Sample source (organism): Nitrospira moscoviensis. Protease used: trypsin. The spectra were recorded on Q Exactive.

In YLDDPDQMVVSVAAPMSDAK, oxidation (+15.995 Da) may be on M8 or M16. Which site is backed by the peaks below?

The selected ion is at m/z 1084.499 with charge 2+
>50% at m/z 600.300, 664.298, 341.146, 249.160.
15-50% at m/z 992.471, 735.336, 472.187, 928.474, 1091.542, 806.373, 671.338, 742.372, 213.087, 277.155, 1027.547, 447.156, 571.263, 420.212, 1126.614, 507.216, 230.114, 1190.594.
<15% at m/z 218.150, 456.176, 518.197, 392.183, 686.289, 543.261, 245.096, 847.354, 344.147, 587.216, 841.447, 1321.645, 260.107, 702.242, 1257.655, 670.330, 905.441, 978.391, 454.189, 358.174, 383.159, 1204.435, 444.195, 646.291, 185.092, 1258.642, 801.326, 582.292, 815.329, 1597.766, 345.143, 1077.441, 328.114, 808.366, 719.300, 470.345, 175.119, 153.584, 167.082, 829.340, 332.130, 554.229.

The ion evidence from y(6)+ at 664.298, y(7)+ at 735.336 and y(10)+ at 992.471 matches a modified M16 and not a modification on M8. The modification lies on M16, hence YLDDPDQMVVSVAAPM(+15.99)SDAK.

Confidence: very strong
Peak assignments: 185.092 [internal DP-CO] | 213.087 [internal DP] | 218.150 [y(2)+] | 245.096 [internal PM(+15.99)] | 249.160 [a(2)+] | 260.107 [internal QM] | 277.155 [b(2)+] | 328.114 [internal DDP] | 332.130 [internal PM(+15.99)S] | 341.146 [internal PDQ] | 344.147 [internal LDD] | 392.183 [b(3)+] | 420.212 [y(4)+] | 447.156 [internal PM(+15.99)SD] | 456.176 [internal DPDQ] | 472.187 [internal PDQM] | 507.216 [b(4)+] | 600.300 [y(6)-CH4SO+] | 646.291 [y(6)-H2O+] | 664.298 [y(6)+] | 671.338 [y(7)-CH4SO+] | 719.300 [b(6)+] | 735.336 [y(7)+] | 742.372 [y(8)-CH4SO+] | 806.373 [y(8)+] | 829.340 [b(7)-H2O+] | 841.447 [y(9)-CH4SO+] | 847.354 [b(7)+] | 905.441 [y(9)+] | 928.474 [y(10)-CH4SO+] | 978.391 [b(8)+] | 992.471 [y(10)+] | 1027.547 [y(11)-CH4SO+] | 1077.441 [b(9)+] | 1091.542 [y(11)+] | 1126.614 [y(12)-CH4SO+] | 1190.594 [y(12)+] | 1257.655 [y(13)-CH4SO+] | 1321.645 [y(13)+]